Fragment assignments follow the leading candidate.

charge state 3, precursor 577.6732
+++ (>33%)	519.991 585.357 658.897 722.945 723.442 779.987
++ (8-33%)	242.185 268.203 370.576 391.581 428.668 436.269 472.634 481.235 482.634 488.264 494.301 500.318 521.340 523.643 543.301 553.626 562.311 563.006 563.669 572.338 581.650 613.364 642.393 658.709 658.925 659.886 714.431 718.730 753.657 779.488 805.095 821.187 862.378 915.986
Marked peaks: y10(2+) (521.340); y11(2+) +Q (585.357); y12(2+) +F (658.897); y13(2+) +K (722.945); y14(2+) +L (779.488); y14(3+) (519.991); b4 (562.311); y13-NH3(2+) (714.431); b9-H2O(2+) (543.301); y13(2+) 13C (723.442); y14(2+) 13C (779.987)
Best candidate: [Acetyl]-MLKFQTVRGGLRLLG [high, 90%]
Precursor error: -2.7 ppm
Explained intensity: 58%
Cleavages seen: 5 of 14
Precursor neutral mass: 1729.998 Da

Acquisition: The sample was taken from Mus musculus. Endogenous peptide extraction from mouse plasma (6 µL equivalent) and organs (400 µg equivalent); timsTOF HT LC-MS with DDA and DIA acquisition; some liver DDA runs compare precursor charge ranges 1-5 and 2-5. Recorded for this sample: material: kidney; extract: endogenous peptide extract. No protease digestion was performed before the peptides were measured. Instrument: timsTOF HT.